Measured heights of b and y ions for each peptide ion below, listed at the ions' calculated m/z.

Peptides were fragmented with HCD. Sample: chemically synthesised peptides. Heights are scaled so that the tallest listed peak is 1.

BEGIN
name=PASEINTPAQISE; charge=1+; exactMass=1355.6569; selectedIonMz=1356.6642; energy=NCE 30
m/z|Abund|label
169.097|0.14|b(2)
235.092|0.05|y(2)
256.129|0.17|b(3)
385.172|0.80|b(4)
476.235|0.10|y(4)
498.256|0.51|b(5)
612.299|0.39|b(6)
644.325|1.00|y(6)
713.346|0.74|b(7)
745.373|0.22|y(7)
810.399|0.07|b(8)
859.416|0.04|y(8)
881.436|0.14|b(9)
1009.495|0.27|b(10)
1122.579|0.21|b(11)
1209.611|0.03|b(12)
END

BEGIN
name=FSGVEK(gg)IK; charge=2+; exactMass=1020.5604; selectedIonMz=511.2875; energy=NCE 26
m/z|Abund|label
147.113|0.09|y(1)
235.108|0.42|b(2)
260.197|0.06|y(2)
292.129|0.09|b(3)
365.727|0.03|y(5)^2
391.198|0.07|b(4)
394.237|0.06|y(6)^2
437.753|0.15|y(7)^2
502.335|0.10|y(3)
520.240|0.02|b(5)
631.377|0.52|y(4)
730.446|0.12|y(5)
762.378|0.03|b(6)
787.467|1.00|y(6)
874.499|0.55|y(7)
END

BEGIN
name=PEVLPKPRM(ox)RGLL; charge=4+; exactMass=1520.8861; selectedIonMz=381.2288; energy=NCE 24
m/z|Abund|label
227.103|0.04|b(2)
326.171|0.07|b(3)
361.887|0.03|y(9)^3
381.231|1.00|b(7)^2
429.753|0.14|y(7)^2
439.255|0.03|b(4)
464.271|0.01|b(12)^3
475.618|0.02|y(12)^3
493.800|0.01|y(8)^2
536.308|0.01|b(5)
542.326|0.09|y(9)^2
598.868|0.02|y(10)^2
END

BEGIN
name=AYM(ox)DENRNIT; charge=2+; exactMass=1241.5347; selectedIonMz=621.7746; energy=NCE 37
m/z|Abund|label
120.066|0.09|y(1)
233.150|0.05|y(2)
235.108|0.31|b(2)
382.143|0.07|b(3)
503.294|0.08|y(4)
617.337|0.39|y(5)
746.379|0.39|y(6)
861.406|1.00|y(7)
896.357|0.08|b(7)
1008.441|0.28|y(8)
1010.400|0.33|b(8)
END

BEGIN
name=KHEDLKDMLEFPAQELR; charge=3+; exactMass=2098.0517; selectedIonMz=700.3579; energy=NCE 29
m/z|Abund|label
175.119|0.26|y(1)
266.161|0.07|b(2)
288.203|0.16|y(2)
357.201|0.37|y(6)^2
395.204|0.02|b(3)
417.246|0.05|y(3)
430.735|0.09|y(7)^2
433.722|0.05|b(7)^2
499.242|0.07|b(8)^2
510.231|0.05|b(4)
545.304|0.07|y(4)
555.784|0.12|b(9)^2
616.341|0.14|y(5)
620.306|0.12|b(10)^2
623.315|0.09|b(5)
693.840|0.16|b(11)^2
713.394|1.00|y(6)
795.421|0.05|y(13)^2
860.462|0.33|y(7)
866.437|0.02|b(7)
906.435|0.05|b(15)^2
917.456|0.09|y(15)^2
985.986|0.14|y(16)^2
989.505|0.23|y(8)
997.477|0.02|b(8)
1102.589|0.07|y(9)
1110.561|0.05|b(9)
END

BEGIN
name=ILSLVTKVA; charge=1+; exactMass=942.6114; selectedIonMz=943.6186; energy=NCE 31
m/z|Abund|label
227.175|0.27|b(2)
314.207|0.83|b(3)
317.218|0.29|y(3)
418.266|0.24|y(4)
427.292|0.45|b(4)
526.360|0.22|b(5)
755.503|0.20|b(7)
854.571|1.00|b(8)
END

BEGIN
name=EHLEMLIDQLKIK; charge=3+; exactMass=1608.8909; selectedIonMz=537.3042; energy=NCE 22
m/z|Abund|label
147.113|0.15|y(1)
260.197|0.08|y(2)
267.109|0.37|b(2)
315.221|0.15|y(5)^2
372.734|0.26|y(6)^2
377.184|0.08|b(6)^2
380.193|0.09|b(3)
388.292|0.13|y(3)
429.276|0.25|y(7)^2
433.726|0.09|b(7)^2
485.818|0.11|y(8)^2
491.239|0.09|b(8)^2
501.376|0.18|y(4)
509.235|0.08|b(4)
551.339|0.09|y(9)^2
555.268|0.03|b(9)^2
615.860|0.29|y(10)^2
629.434|0.16|y(5)
640.276|0.29|b(5)
672.402|1.00|y(11)^2
675.858|0.05|b(11)^2
732.400|0.19|b(12)^2
744.461|0.83|y(6)
753.360|0.70|b(6)
857.545|0.18|y(7)
866.444|0.11|b(7)
981.471|0.07|b(8)
1109.530|0.02|b(9)
END

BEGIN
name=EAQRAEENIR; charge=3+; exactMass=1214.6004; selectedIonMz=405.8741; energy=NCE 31
m/z|Abund|label
175.119|0.63|y(1)
201.087|0.10|b(2)
201.627|0.02|y(3)^2
288.203|0.37|y(2)
402.246|0.72|y(3)
444.238|0.89|y(7)^2
485.247|0.04|b(4)
508.268|0.91|y(8)^2
521.252|0.29|b(9)^2
531.289|1.00|y(4)
543.786|0.47|y(9)^2
556.284|0.03|b(5)
660.331|0.22|y(5)
731.368|0.14|y(6)
END